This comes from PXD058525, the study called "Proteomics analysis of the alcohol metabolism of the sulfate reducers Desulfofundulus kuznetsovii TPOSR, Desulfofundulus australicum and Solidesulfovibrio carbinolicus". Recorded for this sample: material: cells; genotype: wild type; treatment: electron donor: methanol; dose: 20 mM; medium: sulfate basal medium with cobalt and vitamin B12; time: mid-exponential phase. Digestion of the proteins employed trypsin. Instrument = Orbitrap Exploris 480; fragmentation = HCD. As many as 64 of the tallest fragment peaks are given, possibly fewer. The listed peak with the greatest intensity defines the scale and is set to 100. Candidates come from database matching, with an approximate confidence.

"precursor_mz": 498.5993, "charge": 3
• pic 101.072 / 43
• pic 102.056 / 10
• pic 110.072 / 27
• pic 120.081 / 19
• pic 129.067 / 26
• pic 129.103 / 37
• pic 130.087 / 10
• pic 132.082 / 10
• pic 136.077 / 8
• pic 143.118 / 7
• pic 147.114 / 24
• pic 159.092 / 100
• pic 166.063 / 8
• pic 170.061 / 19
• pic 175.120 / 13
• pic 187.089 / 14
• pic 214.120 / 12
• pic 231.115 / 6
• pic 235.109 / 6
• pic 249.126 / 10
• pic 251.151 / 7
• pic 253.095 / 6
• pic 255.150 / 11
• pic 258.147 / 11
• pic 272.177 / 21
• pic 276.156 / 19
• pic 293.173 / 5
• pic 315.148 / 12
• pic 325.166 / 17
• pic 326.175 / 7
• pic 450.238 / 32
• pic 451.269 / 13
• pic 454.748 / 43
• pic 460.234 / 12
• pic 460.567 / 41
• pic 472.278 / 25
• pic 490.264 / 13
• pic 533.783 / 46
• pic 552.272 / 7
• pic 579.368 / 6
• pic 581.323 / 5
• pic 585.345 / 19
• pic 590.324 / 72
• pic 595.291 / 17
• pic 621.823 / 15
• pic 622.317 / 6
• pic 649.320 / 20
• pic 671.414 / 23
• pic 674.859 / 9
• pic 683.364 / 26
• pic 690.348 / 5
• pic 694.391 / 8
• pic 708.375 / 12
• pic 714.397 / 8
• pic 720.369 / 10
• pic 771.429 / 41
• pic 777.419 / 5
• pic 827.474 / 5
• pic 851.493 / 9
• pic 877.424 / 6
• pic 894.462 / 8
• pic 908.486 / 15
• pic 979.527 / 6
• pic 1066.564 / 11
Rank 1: GAWLSAHGELPVEK, probability 0.99
Mods: none; Elemental formula: C68H104N18O20; Theoretical neutral mass: 1492.7674 Da; Precursor error: +5.8 ppm; Intensity explained: 56%; Bond coverage: 9 of 13; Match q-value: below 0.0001
Assigned peaks: 147.114 (y1), 276.156 (y2), 472.278 (y4), 771.429 (y7), 908.486 (y8), 454.748 (y8 2+), 979.527 (y9), 490.264 (y9 2+), 1066.564 (y10), 533.783 (y10 2+), 590.324 (y11 2+), 683.364 (y12 2+), 129.067 (b2), 315.148 (b3), 129.103 (y1-H2O), 130.087 (y1-NH3), 258.147 (y2-H2O), 581.323 (y11-H2O 2+), 101.072 (a2), 326.175 (int PVE), 102.056 (imm(E)), 110.072 (imm(H)), 159.092 (imm(W))